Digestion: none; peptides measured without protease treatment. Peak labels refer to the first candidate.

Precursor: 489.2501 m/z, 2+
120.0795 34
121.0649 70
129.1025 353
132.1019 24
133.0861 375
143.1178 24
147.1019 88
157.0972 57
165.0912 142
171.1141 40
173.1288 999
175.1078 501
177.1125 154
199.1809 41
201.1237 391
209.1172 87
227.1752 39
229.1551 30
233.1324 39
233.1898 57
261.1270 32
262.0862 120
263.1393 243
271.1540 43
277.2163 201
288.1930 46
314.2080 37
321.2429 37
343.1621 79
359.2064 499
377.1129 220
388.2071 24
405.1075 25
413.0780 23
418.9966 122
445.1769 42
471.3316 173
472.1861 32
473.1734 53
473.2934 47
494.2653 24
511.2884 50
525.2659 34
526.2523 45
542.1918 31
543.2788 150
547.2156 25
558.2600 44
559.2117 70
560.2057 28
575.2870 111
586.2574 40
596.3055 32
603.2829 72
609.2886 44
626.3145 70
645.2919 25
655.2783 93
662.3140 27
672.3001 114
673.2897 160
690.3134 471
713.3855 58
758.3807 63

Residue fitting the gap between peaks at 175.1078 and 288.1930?
The gap comes to 113.0852. The residue that fits is leucine or isoleucine (L/I), residue mass 113.0841.

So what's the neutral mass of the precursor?
The calculation (m/z − 1.00728) × 2 returns 976.486 Da.

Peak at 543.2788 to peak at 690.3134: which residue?
A residue mass of 147.0354, that of methionine (M) with oxidation, matches the observed gap of 147.0346.

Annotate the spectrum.
y2 175.1078
y3 288.1930
b2 201.1237
b3 314.2080
b5 543.2788
b6 690.3134
y2-H2O 157.0972
y7-CH4SO 713.3855
b5-H2O 525.2659
b5-NH3 526.2523
b6-CH4SO 626.3145
b6-H2O 672.3001
b6-NH3 673.2897
a2 173.1288
internal-LDN 343.1621
internal-DNM[Oxidation] 377.1129

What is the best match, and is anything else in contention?
SLLDNM[Oxidation]IGV
Conf.: 99%
Other possibilities: none

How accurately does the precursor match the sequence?
That is an error of -4.4 ppm, since the calculated m/z is 489.2522.